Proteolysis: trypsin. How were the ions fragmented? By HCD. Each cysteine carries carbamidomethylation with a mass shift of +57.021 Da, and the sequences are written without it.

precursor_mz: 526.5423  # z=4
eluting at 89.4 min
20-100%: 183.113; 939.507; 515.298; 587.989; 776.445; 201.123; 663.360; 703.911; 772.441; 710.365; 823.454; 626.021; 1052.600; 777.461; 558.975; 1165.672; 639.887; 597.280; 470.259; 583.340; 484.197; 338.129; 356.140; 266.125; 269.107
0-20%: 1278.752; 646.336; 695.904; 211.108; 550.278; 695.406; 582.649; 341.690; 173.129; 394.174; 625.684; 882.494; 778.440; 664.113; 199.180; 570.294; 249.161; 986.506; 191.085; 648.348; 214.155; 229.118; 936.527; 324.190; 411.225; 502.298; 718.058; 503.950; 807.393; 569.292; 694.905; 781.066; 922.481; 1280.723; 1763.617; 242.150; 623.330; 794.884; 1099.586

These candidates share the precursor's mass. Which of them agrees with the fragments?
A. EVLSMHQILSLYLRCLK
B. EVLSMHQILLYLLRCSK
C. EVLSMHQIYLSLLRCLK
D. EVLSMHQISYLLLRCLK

It's B: EVLSMHQILLYLLRCSK. The b and y ions that match come to 13 for A, 18 for B, 12 for C and 12 for D.

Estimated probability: 0.99
Assignments: {"y7": 939.51, "y12(3+)": 515.30, "y14(3+)": 587.99, "y6": 776.45, "a2": 201.12, "y5": 663.36, "y11(2+)": 703.91, "y12(2+)": 772.44, "y8": 1052.60, "y13(3+)": 558.98, "y9": 1165.67, "y10(2+)": 639.89, "y7(2+)": 470.26, "y9(2+)": 583.34, "internal SMHQ": 484.20, "internal SMH-18": 338.13, "internal SMH": 356.14, "internal HQ": 266.13, "internal MH": 269.11, "y10": 1278.75, "y5-17": 646.34, "y11-17(2+) M+1": 695.90, "b2-18": 211.11, "y4": 550.28, "y11-17(2+)": 695.41, "y3": 394.17, "y15(3+)": 625.68, "internal QI-28": 214.16, "b2": 229.12, "b3-18": 324.19, "b4-18": 411.23, "b7-18": 807.39, "y11-18(2+)": 694.91, "y7-17": 922.48, "internal QI": 242.15}